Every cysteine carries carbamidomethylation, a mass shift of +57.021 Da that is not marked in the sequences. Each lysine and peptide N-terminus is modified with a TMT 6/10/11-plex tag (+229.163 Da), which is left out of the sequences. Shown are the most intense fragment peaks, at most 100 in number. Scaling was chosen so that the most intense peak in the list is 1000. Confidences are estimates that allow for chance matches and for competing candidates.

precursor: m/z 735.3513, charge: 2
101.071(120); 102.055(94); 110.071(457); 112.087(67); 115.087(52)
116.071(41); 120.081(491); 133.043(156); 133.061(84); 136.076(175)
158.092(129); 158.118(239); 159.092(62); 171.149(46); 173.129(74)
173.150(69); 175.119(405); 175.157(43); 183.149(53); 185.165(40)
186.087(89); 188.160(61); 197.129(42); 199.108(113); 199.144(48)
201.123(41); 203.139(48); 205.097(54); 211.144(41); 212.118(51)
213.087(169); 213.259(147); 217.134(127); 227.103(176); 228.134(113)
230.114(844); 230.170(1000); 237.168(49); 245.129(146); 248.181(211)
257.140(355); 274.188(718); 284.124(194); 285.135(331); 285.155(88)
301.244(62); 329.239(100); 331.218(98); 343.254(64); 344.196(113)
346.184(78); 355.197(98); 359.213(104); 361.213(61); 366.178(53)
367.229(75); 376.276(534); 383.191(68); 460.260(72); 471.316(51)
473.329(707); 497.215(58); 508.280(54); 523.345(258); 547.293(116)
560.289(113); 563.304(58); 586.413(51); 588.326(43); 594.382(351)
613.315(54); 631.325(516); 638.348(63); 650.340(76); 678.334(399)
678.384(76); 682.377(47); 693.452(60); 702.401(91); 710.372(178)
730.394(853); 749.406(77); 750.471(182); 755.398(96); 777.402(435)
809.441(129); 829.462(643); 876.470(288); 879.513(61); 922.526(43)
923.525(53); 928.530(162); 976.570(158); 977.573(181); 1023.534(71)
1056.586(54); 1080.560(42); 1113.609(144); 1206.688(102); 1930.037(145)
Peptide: TESMVVFGCPN (99%)
Mods: only the fixed ones | Chemical formula: C60[13C]4H101N14[15N]O20S2 | Monoisotopic mass: 1468.6893 Da | Matched intensity: 26% | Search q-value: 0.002 | Source protein: Complement C3 (C3, P01024) | Species: Homo sapiens
Ions assigned: 133.061 y1 | 230.114 y2 | 331.218 b1 | 460.260 b2 | 547.293 b3 | 678.334 b4 | 777.402 b5 | 876.470 b6 | 1023.534 b7 | 1080.560 b8 | 213.087 y2-NH3 | 650.340 a4 | 749.406 a5 | 102.055 imm. E | 120.081 imm. F | 133.043 imm. C(cam) | 230.170 cleaved tag

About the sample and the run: Origin (species): Homo sapiens. Experimental condition: material: esophageal biopsy; multiplexed: Barrett's esophagus, paired adjacent normal and non-Barrett's control biopsies. Digestion was done with trypsin. Acquired on Q Exactive HF-X. Fragments with a clear isotope pattern were recalculated as singly charged ions.